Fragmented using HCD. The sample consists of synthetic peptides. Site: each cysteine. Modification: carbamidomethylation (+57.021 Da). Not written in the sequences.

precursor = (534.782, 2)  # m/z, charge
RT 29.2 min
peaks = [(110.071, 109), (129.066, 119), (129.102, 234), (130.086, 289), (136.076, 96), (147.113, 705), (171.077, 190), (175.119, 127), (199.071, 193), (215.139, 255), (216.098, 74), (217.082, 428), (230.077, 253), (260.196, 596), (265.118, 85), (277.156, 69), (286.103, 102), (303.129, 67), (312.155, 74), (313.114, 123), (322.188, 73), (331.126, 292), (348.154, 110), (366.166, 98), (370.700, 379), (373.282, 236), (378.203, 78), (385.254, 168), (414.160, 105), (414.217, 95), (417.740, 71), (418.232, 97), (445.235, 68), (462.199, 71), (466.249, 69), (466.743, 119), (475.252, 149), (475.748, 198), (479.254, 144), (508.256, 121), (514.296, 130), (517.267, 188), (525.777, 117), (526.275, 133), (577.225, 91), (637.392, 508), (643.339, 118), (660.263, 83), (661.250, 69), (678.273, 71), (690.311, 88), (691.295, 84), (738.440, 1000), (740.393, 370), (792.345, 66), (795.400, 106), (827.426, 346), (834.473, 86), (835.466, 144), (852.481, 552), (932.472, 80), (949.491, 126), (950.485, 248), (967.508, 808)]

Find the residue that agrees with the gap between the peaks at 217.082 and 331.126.
The spacing comes out at 114.044. That corresponds to asparagine (N), residue mass 114.043.

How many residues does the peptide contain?
It has 9 residues.

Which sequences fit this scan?
1. TDNTTYIIK	0.99

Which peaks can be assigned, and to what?
y1 at 147.113; y2 at 260.196; y3 at 373.282; y5 at 637.392; y6 at 738.440; y7 at 852.481; y8 at 967.508; b2 at 217.082; b3 at 331.126; y1-H2O at 129.102; y1-NH3 at 130.086; y7-H2O at 834.473; y7-H2O++ at 417.740; y7-NH3++ at 418.232; y8-H2O at 949.491; y8-NH3 at 950.485; y8-H2O++ at 475.252; y8-NH3++ at 475.748; b2-H2O at 199.071; b3-H2O at 313.114; b4-H2O at 414.160; b6-H2O at 678.273; b7-NH3 at 792.345; a3 at 303.129; precursor-H2O++ at 525.777; precursor-NH3++ at 526.275; internal-NT at 216.098; internal-DN at 230.077; internal-TY at 265.118; internal-YI at 277.156; internal-TTY-H2O at 348.154; internal-TTY at 366.166; internal-TYI at 378.203; Imm-Y at 136.076

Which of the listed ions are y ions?
y1, y2, y3, y5, y6, y7 and y8.

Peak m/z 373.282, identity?
m/z 373.282, ion y3, the last 3 residues (IIK), charge 1+.

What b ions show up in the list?
b2 and b3.